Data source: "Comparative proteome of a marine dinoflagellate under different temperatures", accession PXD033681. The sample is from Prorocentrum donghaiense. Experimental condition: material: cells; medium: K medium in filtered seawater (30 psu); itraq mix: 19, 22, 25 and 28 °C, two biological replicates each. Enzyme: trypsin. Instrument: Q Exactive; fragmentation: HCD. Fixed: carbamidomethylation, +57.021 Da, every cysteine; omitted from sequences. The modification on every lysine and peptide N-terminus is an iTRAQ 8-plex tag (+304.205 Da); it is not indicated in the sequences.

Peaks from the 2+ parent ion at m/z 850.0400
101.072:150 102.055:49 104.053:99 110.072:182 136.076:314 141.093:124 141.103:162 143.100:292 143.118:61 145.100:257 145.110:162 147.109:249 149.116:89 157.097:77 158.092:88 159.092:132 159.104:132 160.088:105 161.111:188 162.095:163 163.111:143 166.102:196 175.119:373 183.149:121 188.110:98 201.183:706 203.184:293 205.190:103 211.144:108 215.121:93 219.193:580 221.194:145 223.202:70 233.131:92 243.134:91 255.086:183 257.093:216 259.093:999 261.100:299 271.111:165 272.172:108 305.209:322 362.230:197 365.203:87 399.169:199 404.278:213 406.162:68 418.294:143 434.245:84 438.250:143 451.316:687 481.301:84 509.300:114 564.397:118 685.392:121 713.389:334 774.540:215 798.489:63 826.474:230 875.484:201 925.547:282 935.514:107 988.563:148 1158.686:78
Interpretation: GFGFIVPLIK (prob. 99%)
Modifications: only the fixed ones
Formula: C70[13C]14H135N17[15N]2O17
Mass error: -2.3 ppm
Backbone bonds with an ion: 7 of 9
Protein match: CSD domain-containing protein (PCOR1329_LOCUS70766, A0ABN9WUR9)
Location: 203-212
Peak labels:
  451.316 y1
  564.397 y2
  774.540 y4
  362.230 b1
  509.300 b2
  713.389 b4
  826.474 b5
  925.547 b6
  481.301 a2
  685.392 a4
  305.209 cleaved tag